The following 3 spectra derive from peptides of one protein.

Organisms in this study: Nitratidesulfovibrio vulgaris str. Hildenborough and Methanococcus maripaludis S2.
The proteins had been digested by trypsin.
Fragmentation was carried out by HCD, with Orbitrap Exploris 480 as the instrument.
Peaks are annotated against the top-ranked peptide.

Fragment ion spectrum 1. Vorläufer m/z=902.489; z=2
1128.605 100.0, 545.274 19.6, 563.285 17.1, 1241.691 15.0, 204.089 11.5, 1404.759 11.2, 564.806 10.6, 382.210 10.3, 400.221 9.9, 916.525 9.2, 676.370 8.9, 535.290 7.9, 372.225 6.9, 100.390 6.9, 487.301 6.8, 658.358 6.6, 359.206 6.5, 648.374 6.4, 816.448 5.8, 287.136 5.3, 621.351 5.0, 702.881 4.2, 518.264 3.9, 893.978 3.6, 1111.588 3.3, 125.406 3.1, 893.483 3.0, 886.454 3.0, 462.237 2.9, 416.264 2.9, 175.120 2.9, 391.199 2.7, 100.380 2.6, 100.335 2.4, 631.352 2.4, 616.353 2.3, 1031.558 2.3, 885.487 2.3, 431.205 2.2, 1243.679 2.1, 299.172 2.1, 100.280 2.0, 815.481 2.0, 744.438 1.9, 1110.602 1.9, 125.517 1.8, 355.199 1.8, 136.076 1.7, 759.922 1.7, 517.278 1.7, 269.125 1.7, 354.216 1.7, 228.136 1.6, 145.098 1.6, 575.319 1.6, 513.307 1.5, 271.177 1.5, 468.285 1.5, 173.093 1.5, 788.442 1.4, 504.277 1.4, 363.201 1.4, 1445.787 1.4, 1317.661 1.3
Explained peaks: 136.076 Imm-Y; 145.098 a2; 173.093 b2; 175.120 y1; 228.136 internal-GGL; 269.125 b4-H2O; 287.136 b4; 299.172 internal-AGGL; 355.199 internal-EKP; 359.206 y3; 372.225 a5; 382.210 b5-H2O; 391.199 internal-GGLY; 400.221 b5; 487.301 y4; 535.290 a6; 545.274 b6-H2O; 563.285 b6; 564.806 y10++; 621.351 y11++; 648.374 a7; 658.358 b7-H2O; 676.370 b7; 702.881 y12++; 744.438 y6; 815.481 y7; 816.448 y15++; 893.483 p-H2O++; 893.978 p-NH3++; 916.525 y8; 1031.558 y9; 1110.602 y10-H2O; 1111.588 y10-NH3; 1128.605 y10; 1241.691 y11; 1404.759 y12
Leading candidate: TAGGLYIPDTAKEKPSR [0.99]

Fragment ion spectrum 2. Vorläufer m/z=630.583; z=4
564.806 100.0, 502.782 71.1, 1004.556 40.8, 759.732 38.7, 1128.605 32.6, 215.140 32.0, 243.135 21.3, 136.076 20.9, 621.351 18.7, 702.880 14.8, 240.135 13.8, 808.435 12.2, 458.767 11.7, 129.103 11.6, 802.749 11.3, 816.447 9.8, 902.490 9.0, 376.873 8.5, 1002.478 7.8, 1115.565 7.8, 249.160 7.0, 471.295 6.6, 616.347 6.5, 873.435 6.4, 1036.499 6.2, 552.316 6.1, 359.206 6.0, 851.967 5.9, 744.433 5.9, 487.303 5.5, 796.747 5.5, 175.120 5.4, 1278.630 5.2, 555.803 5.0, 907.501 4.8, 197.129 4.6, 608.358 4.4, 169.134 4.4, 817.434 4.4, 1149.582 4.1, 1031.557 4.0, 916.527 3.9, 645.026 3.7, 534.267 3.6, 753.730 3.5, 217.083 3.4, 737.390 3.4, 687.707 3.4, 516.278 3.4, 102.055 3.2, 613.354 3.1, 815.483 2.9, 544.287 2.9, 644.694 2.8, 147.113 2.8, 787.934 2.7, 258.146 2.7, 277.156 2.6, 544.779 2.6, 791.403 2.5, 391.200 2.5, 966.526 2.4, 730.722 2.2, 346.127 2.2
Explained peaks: 102.055 Imm-E; 136.076 Imm-Y; 175.120 y1; 215.140 a2; 217.083 internal-ES; 240.135 internal-EK-H2O; 243.135 b2; 249.160 internal-LY-CO; 258.146 internal-EK; 277.156 internal-LY; 346.127 internal-ESE; 359.206 y3; 376.873 y10+++; 391.200 internal-GGLY; 458.767 y8++; 487.303 y4; 516.278 y9++; 555.803 y10-H2O++; 564.806 y10++; 616.347 y5; 621.351 y11++; 644.694 y18+++; 645.026 y18+++ M+1; 687.707 y19+++; 702.880 y12++; 730.722 y20+++; 744.433 y6; 759.732 y21+++; 787.934 y14++; 802.749 y22+++; 815.483 y7; 816.447 y15++; 851.967 y16++; 902.490 y17++; 916.527 y8; 966.526 y18++; 1002.478 b10; 1031.557 y9; 1115.565 b11; 1128.605 y10; 1278.630 b12
Leading candidate: LESEEKTAGGLYIPDTAKEKPSR [0.99]

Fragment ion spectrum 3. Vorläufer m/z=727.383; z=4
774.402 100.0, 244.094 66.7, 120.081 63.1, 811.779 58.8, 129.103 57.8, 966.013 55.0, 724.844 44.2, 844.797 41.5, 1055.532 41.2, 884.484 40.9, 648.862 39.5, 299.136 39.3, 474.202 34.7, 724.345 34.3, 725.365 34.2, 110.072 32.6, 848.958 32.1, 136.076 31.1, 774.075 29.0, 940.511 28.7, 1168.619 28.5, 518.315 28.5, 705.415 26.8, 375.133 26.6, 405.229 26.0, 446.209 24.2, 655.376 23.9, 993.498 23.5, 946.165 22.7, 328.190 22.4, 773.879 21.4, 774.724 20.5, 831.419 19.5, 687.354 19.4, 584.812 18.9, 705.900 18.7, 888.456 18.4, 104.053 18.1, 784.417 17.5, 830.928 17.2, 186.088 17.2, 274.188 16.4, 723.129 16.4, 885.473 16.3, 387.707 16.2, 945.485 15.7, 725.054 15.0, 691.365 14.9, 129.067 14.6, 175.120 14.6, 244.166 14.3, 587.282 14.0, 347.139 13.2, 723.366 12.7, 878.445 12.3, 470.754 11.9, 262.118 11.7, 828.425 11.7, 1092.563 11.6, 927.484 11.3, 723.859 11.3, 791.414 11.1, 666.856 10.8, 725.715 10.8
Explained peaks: 104.053 Imm-M; 110.072 Imm-H; 120.081 Imm-F; 129.067 b2; 136.076 Imm-Y; 175.120 y1; 244.094 b3; 262.118 internal-FN; 328.190 y5++; 347.139 a4; 375.133 b4; 405.229 y3; 446.209 a5; 470.754 y8++; 474.202 b5; 518.315 y4; 584.812 y10++; 587.282 b6; 648.862 y11++; 655.376 y5; 723.129 p-NH3++++; 725.054 y19+++; 774.075 y20+++; 784.417 y6; 811.779 y21+++; 844.797 y22+++; 848.958 y15++; 884.484 y16++; 940.511 y8; 966.013 y17++; 1055.532 y9; 1168.619 y10
Leading candidate: AGDMVLFNKYAGTEIKIDGVEHLVMR [0.99]

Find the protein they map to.
Co-chaperonin GroES (groES, Q72AL5, Nitratidesulfovibrio vulgaris).

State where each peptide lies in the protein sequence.
LESEEKTAGGLYIPDTAKEKPSR (15-37), TAGGLYIPDTAKEKPSR (21-37), AGDMVLFNKYAGTEIKIDGVEHLVMR (61-86).

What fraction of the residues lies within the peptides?
Together they cover 49 out of 95 residues (52%).